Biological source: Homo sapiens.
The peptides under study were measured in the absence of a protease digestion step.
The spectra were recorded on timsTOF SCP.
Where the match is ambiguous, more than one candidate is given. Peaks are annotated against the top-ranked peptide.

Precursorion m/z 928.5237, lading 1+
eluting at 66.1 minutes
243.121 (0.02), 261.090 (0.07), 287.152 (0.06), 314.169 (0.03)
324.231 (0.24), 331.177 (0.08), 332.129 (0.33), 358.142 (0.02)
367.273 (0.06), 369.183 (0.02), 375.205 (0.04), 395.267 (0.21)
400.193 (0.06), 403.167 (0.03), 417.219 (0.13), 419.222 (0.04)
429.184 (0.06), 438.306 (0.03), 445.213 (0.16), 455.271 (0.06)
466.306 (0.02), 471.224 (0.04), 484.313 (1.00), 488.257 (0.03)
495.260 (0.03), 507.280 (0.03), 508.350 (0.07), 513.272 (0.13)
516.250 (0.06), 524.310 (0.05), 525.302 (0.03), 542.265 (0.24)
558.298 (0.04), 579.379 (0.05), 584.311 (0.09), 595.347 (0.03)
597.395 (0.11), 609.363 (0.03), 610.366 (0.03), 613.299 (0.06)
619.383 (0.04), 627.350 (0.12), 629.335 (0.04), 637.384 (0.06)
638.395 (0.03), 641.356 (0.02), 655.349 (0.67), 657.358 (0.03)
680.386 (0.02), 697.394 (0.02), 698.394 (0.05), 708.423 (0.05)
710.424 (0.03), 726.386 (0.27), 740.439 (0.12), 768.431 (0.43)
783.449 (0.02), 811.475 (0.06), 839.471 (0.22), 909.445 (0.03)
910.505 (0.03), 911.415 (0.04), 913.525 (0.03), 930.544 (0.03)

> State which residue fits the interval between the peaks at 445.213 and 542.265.
The residue mass of proline (P) is 97.053, which matches the gap of 97.052.

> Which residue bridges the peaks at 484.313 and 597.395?
For a gap of 113.082, the match is leucine or isoleucine (L/I), with residue mass 113.084.

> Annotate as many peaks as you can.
{"484.313": "y5", "597.395": "y6 +L", "261.090": "b2 +ME", "332.129": "b3 +A", "445.213": "b4 +L", "542.265": "b5 +P", "655.349": "b6 +L", "768.431": "b7 +L", "839.471": "b8 +A", "417.219": "a4", "627.350": "a6", "740.439": "a7", "811.475": "a8", "910.505": "p-H2O", "314.169": "int(EAL)", "324.231": "int(LPL)", "395.267": "int(ALPL)"}

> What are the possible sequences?
  MEALPLLAA (confident)